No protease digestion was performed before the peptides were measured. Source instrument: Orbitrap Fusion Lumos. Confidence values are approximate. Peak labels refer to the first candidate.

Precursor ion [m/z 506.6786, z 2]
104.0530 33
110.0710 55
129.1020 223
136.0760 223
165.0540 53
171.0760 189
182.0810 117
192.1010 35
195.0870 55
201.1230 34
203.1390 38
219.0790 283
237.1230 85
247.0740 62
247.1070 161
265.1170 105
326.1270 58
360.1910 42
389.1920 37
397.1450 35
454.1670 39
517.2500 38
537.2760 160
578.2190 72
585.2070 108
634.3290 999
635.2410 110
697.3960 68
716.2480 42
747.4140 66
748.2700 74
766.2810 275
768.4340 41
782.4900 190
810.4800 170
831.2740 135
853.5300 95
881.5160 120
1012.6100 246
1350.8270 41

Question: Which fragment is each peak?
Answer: 182.0810 y1+ | 578.2190 y5+ | 635.2410 y6+ | 766.2810 y7+ | 247.0740 b2+ | 716.2480 b7+ | 831.2740 b8+ | 748.2700 y7-H2O+ | 219.0790 a2+ | 326.1270 MGH internal | 397.1450 HGSD internal | 104.0530 imm(M) | 110.0710 imm(H) | 136.0760 imm(Y)

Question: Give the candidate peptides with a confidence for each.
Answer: DMMGHGSDY, near certain, 99%